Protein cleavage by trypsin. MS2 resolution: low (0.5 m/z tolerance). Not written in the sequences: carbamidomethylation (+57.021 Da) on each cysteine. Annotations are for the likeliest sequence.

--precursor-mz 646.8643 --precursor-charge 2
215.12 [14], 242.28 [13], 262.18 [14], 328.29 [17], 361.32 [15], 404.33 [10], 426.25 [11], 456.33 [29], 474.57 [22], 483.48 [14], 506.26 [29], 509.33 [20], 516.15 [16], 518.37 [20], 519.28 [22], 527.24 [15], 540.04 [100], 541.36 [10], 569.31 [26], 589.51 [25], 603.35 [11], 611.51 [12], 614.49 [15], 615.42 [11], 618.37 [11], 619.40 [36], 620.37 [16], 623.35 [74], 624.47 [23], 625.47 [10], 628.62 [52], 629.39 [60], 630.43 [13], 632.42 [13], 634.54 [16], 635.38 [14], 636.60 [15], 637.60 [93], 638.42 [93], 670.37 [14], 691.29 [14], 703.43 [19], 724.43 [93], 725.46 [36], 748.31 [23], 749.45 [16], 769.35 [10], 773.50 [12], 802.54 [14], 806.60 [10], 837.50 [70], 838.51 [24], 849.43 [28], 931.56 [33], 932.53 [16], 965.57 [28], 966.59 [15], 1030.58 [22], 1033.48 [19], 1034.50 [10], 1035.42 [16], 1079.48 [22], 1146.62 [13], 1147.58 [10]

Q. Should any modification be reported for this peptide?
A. No, none.

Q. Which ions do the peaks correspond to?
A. 540.04 (y9^2), 637.60 (parent-H2O^2), 724.43 (y6), 623.35 (y5), 837.50 (y7), 725.46 (y6 M+1), 456.33 (b4), 965.57 (y8), 569.31 (b5), 589.51 (y10^2), 838.51 (y7 M+1), 624.47 (y5 M+1), 509.33 (y4-NH3), 1033.48 (b9), 328.29 (b3), 966.59 (y8 M+1), 670.37 (b6), 215.12 (b2), 483.48 (y8^2), 1146.62 (b10), 242.28 (y2-H2O), 541.36 (a5), 1147.58 (b10 M+1), 1034.50 (b9 M+1)

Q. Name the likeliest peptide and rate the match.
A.
- DVLQITPHEIK (secure)

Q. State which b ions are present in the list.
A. b2, b3, b4, b5, b6, b9 and b10.

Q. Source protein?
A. EF-hand domain-containing protein (A0A8W8IG65), residues 542 to 552; the same sequence is also encoded elsewhere (other genes: 3).